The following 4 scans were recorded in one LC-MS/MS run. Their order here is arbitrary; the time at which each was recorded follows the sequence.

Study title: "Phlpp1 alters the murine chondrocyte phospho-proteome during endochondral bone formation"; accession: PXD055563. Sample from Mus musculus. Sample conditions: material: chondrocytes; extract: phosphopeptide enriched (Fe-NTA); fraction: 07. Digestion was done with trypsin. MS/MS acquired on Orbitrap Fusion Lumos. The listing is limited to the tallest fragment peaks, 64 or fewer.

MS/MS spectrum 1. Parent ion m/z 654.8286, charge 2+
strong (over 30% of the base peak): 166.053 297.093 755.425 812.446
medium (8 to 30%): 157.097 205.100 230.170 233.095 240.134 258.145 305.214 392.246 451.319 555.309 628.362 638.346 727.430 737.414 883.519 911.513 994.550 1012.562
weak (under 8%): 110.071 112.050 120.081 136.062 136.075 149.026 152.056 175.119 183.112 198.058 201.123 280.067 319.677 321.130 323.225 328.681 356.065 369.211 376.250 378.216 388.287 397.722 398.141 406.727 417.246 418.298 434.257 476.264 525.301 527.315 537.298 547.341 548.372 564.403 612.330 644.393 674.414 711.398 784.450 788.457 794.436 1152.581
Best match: [+304.2071]-SYTVGVTMM[+15.9949], very high
Ions assigned:
- Imm-Y, 136.075
- int(VG), 157.097
- y1, 166.053
- int(TV-H2O), 183.112
- int(TV), 201.123
- y2-CH4SO, 233.095
- int(TVG-H2O), 240.134
- int(TVG), 258.145
- y2, 297.093
- intact tag, 305.214
- b1, 392.246
- y3, 398.141
- a2, 527.315
- b2-H2O, 537.298
- b2, 555.309
- a3, 628.362
- b3-H2O, 638.346
- a4, 727.430
- b4-H2O, 737.414
- b4, 755.425
- a5, 784.450
- b5-H2O, 794.436
- b5, 812.446
- a6, 883.519
- b6, 911.513
- b7-H2O, 994.550
- b7, 1012.562
Elution time: 76.6 minutes

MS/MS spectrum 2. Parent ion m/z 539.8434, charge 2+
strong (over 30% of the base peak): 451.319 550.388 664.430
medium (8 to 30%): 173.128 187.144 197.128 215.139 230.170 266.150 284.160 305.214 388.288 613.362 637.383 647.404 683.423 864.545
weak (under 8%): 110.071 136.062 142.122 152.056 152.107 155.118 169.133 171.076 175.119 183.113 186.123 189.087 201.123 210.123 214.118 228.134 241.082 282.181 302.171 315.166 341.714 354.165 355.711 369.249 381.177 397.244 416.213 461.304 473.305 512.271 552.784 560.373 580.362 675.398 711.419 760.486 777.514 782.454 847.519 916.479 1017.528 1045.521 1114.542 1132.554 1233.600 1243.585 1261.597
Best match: LTSLNVK[+304.2071], very high
Ions assigned:
- int(TS-H2O), 171.076
- int(SL-CO), 173.128
- int(SL-H2O), 183.113
- int(NV-CO), 186.123
- a2, 187.144
- int(TS), 189.087
- b2-H2O, 197.128
- int(SL), 201.123
- int(NV), 214.118
- b2, 215.139
- int(LN), 228.134
- b3-H2O, 284.160
- b3, 302.171
- intact tag, 305.214
- int(SLN), 315.166
- b4-H2O, 397.244
- int(TSLN), 416.213
- y1, 451.319
- b5-NH3, 512.271
- y2, 550.388
- y3-NH3, 647.404
- y3, 664.430
- y4-NH3, 760.486
- y4, 777.514
- y5-NH3, 847.519
- y5, 864.545
Elution time: 58.0 minutes

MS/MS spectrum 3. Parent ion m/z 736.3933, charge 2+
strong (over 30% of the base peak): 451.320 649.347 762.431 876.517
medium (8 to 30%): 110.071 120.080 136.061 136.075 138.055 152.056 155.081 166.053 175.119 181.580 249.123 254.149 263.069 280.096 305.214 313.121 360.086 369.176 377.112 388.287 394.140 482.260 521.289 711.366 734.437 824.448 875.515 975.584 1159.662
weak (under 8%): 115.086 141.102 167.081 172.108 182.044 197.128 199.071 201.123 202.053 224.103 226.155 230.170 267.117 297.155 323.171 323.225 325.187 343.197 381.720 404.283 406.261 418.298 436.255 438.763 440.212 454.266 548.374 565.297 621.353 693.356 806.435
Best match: [+304.2071]-TDGALLVNAM[+15.9949]F, very high
Ions assigned:
- Imm-F, 120.080
- y2-CH4SO, 249.123
- intact tag, 305.214
- y2, 313.121
- b1, 406.261
- b2, 521.289
- a4, 621.353
- b4, 649.347
- a5, 734.437
- b5, 762.431
- b6, 875.515
- b9, 1159.662
Elution time: 105.6 minutes

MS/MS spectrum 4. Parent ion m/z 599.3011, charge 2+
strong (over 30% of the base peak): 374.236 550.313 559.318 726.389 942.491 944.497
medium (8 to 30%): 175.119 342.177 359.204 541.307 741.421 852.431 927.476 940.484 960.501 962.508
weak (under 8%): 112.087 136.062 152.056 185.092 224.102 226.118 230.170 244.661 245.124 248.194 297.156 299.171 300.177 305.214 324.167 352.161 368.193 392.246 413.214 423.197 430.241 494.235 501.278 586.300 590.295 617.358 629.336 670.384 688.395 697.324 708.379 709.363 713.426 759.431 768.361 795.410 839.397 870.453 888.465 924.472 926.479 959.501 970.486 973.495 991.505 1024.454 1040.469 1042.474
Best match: [+304.2071]-S[+79.9663]PQAAPSR, very high
Ions assigned:
- Imm-R-NH3, 112.087
- y1, 175.119
- y2-NH3, 245.124
- int(PQA), 297.156
- intact tag, 305.214
- y3-NH3, 342.177
- y3, 359.204
- int(PQAA), 368.193
- y4-NH3, 413.214
- y4, 430.241
- y5, 501.278
- precursor-H3PO4 2+, 550.313
- precursor-H2O 2+, 590.295
- y6, 629.336
- b4-H3PO4, 670.384
- b3, 697.324
- y7-H2O, 708.379
- y7-NH3, 709.363
- y7, 726.389
- b5-H3PO4, 741.421
- b4, 768.361
- b5, 839.397
Elution time: 26.7 minutes